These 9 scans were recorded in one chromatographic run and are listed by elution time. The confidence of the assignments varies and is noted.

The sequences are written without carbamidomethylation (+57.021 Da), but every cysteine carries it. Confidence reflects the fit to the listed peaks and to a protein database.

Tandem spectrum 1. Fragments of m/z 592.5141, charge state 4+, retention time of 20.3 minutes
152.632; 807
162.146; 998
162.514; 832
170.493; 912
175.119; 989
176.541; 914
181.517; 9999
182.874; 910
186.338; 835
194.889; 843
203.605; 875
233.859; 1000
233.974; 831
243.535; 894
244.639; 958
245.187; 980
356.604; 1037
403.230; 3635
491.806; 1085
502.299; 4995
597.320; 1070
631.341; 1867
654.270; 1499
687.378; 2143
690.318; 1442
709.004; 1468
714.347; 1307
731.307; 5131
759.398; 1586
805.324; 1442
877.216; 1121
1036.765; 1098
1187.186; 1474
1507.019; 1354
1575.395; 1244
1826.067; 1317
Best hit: YATTHREGDM(+15.99)EPGM(+15.99)QEVLDR
Reliability: 0.90
Monoisotopic mass: 2366.0267 Da
Error: +0.2 ppm
Protein match: Uncharacterized protein (CHLRE_02g091900v5, A0A2K3E1D8)
Measured neutral mass: 2366.027 Da
Order not fixed by the main ion series: Y1-E11, P12-G13, L18-D19
Fragment matches: 175.119: y(1), 403.230: y(3), 502.299: y(4), 631.341: y(5), 654.270: b(11) 2+, 731.307: b(13) 2+, 759.398: y(6)

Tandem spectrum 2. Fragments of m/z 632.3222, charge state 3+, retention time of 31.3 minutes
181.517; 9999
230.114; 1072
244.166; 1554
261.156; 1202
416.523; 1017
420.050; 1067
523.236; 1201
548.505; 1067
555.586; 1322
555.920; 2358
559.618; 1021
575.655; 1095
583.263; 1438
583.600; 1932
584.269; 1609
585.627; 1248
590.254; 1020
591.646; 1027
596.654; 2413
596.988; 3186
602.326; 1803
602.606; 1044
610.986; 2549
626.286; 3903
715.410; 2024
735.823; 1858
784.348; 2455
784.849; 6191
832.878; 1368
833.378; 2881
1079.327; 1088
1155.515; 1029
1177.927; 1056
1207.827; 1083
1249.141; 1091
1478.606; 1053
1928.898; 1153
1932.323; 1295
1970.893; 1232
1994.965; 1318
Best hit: unassigned
Measured neutral mass: 1893.945 Da

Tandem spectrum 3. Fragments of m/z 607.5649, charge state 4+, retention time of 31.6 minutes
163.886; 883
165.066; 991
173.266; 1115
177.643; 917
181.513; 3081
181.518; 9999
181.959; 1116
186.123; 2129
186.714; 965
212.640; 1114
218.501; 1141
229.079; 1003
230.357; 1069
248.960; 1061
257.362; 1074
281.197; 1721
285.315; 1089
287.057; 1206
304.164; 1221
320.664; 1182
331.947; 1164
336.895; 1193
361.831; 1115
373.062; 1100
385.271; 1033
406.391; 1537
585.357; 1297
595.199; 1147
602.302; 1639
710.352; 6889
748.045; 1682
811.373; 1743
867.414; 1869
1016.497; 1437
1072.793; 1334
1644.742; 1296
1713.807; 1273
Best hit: unknown
Measured neutral mass: 2426.230 Da

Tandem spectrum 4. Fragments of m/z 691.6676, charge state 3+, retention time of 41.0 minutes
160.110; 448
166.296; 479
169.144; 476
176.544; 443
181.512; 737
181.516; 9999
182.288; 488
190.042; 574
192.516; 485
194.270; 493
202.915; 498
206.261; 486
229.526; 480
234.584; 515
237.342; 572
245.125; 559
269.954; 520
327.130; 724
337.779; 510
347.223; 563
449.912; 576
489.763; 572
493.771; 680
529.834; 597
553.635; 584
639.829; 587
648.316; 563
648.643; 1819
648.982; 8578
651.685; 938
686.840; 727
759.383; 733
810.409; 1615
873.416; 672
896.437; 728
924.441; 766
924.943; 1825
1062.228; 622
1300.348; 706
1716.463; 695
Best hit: unassigned
Measured neutral mass: 2071.981 Da

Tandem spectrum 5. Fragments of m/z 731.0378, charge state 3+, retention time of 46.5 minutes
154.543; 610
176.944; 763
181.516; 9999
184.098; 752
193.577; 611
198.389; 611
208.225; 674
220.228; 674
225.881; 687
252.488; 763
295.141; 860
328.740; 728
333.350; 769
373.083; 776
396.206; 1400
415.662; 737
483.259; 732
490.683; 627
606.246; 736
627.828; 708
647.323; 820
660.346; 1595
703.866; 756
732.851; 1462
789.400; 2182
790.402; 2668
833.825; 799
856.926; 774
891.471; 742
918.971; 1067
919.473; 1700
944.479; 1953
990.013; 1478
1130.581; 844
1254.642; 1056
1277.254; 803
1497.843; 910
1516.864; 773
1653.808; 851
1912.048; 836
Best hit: RPTVCRAGGEGLLHEGPEAGK
Reliability: 0.50
Lower-ranked matches: GASPAVGGHNVGGLDIPSLDETK (prob. 0.15); something else (prob. 0.35)
Measured neutral mass: 2190.092 Da
Fragment matches under the best match: 483.259: y(5)-H2O, 627.828: b(12) 2+, 647.323: y(13) 2+, 789.400: y(16) 2+, 918.971: y(18) 2+, 919.473: y(9)-H2O, 1254.642: b(12)

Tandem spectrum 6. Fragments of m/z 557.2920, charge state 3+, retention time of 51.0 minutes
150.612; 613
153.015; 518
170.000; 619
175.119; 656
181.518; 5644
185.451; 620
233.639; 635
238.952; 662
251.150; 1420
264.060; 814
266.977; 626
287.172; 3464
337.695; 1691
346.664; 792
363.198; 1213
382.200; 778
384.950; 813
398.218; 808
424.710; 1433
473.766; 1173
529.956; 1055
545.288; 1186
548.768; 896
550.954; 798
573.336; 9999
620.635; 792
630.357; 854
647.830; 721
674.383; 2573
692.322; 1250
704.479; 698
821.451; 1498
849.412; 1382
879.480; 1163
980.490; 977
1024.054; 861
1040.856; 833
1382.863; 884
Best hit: no reliable match
Measured neutral mass: 1668.854 Da

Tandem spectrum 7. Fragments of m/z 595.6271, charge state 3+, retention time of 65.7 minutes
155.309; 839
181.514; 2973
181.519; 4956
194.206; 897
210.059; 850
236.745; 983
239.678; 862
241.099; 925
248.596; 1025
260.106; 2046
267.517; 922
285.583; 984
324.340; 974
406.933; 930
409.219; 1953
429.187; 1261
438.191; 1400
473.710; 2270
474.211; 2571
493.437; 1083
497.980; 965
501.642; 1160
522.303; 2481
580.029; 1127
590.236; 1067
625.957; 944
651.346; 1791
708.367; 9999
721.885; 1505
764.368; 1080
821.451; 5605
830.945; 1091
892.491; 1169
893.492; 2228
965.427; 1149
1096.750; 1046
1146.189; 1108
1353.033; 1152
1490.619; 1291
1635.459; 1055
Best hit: no peptide assigned
Measured neutral mass: 1783.859 Da

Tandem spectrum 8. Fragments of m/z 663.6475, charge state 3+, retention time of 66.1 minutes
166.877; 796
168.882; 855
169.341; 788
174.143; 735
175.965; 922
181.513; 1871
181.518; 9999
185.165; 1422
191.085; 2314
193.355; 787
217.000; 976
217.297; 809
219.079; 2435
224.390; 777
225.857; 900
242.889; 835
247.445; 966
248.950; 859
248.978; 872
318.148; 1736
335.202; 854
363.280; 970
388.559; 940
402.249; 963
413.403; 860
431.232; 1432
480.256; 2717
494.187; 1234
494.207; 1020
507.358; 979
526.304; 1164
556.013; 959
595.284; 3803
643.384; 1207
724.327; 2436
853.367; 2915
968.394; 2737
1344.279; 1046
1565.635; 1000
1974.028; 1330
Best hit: unknown
Measured neutral mass: 1987.921 Da

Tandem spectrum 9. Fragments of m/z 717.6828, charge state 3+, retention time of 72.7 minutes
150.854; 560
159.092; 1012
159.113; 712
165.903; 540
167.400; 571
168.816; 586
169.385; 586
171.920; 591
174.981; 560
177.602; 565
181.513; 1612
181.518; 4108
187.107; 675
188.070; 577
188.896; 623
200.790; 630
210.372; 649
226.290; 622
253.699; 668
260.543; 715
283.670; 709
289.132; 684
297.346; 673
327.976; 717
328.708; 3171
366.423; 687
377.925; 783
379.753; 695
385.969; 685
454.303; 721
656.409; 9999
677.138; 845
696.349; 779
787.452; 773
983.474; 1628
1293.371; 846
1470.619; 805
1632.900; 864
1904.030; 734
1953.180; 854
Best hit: VSWGSYHAITDM(+15.99)MPSLALR
Reliability: 0.55
Lower-ranked matches: something else (prob. 0.45)
Measured neutral mass: 2150.027 Da
Fragment matches: 159.092: imm. W, 159.113: a(2), 187.107: b(2), 328.708: y(6) 2+, 656.409: y(6), 696.349: prec-CH4SO 3+, 787.452: y(7), 983.474: b(9)-H2O

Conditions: Sample source (organism): Chlamydomonas reinhardtii. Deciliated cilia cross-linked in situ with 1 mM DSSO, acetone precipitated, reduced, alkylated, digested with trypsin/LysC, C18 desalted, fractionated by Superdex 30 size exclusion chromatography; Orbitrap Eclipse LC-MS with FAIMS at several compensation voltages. Recorded for this sample: strain: CC-4422 (dhc1b-3, mt+); genotype: dhc1b-3 temperature-sensitive dynein-2 heavy chain mutant; material: cilia; treatment: 34 °C for 10 hours, in situ DSSO cross-linking; medium: Tris-acetate-phosphate (TAP); extract: DSSO cross-linked peptides, size exclusion chromatography fraction; fraction: SEC C4. Enzyme used for proteolysis: trypsin. The data come from Orbitrap Eclipse.